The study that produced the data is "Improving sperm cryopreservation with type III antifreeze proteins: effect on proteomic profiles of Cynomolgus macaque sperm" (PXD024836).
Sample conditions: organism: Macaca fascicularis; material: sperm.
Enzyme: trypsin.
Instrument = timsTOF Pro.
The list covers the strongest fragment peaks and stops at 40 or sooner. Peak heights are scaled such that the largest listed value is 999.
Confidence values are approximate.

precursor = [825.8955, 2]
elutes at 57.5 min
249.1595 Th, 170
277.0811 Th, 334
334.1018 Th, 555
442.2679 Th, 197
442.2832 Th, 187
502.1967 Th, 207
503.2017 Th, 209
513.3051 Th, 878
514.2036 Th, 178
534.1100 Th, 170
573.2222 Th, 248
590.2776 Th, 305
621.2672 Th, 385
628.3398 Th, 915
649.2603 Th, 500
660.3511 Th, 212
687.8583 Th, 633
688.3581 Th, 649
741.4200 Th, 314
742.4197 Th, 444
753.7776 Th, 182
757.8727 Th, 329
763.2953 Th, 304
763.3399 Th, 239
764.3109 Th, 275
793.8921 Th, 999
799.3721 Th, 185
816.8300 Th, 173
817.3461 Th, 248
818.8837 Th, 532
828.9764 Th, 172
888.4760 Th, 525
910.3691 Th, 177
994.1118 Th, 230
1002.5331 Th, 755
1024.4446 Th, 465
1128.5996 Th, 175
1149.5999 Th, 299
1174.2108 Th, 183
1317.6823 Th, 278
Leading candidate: M[Oxidation]EGPAFNFLDAPAVR (0.99)
Modifications: oxidation on M1
Elemental formula: C74H111N19O22S
Monoisotopic mass: 1649.7872 Da
Error: -6.5 ppm
Matched intensity: 62%
Bonds covered: 9 of 14
Neutral mass: 1649.776 Da
Peak assignments: b2 277.0811, b3 334.1018, y4 442.2832, b5 502.1967, y5 513.3051, a6 621.2672, y6 628.3398, b6 649.2603, y13^2 687.8583, y13^2 13C 688.3581, y7 741.4200, b7 763.2953, precursor-CH4SO^2 793.8921, y8 888.4760, b8 910.3691, y9 1002.5331, y10 1149.5999, y12 1317.6823